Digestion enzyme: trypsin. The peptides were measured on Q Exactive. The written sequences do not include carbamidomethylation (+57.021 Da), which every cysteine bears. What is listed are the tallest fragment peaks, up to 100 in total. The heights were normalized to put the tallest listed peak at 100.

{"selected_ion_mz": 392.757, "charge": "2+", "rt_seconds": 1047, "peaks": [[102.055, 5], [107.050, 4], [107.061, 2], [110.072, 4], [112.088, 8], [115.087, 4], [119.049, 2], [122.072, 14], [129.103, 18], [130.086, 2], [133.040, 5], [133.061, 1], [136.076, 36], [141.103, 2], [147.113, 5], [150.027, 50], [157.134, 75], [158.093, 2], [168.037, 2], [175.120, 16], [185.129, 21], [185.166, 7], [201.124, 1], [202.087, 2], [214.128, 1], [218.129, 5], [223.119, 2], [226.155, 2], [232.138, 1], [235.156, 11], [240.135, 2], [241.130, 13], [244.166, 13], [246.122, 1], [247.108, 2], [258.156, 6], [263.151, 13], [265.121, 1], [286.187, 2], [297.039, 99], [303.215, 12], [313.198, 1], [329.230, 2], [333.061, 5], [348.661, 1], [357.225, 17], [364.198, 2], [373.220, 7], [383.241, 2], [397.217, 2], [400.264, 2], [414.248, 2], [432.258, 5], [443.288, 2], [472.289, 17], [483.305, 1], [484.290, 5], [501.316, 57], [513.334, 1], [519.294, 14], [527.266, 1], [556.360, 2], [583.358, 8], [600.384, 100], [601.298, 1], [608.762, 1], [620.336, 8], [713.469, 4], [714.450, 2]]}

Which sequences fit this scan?
ALVTRPK
Assignment confidence: 0.99

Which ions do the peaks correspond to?
y1 = 147.11, y2 = 244.17, y3 = 400.26, y4 = 501.32, y5 = 600.38, y6 = 713.47, b2 = 185.13, y1-H2O = 129.10, y1-NH3 = 130.09, y2-H2O = 226.16, y3-NH3 = 383.24, y4-H2O = 483.31, y4-NH3 = 484.29, y5-NH3 = 583.36, a2 = 157.13, internal-VTR = 357.23, Imm-R-NH3 = 112.09

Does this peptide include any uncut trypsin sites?
Zero.

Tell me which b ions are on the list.
b2.

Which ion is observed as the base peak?
The peak at m/z 600.384 is assigned to y5, which represents the last 5 residues (VTRPK), charge 1+.

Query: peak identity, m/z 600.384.
m/z 600.384, ion y5, the last 5 residues (VTRPK), charge 1+.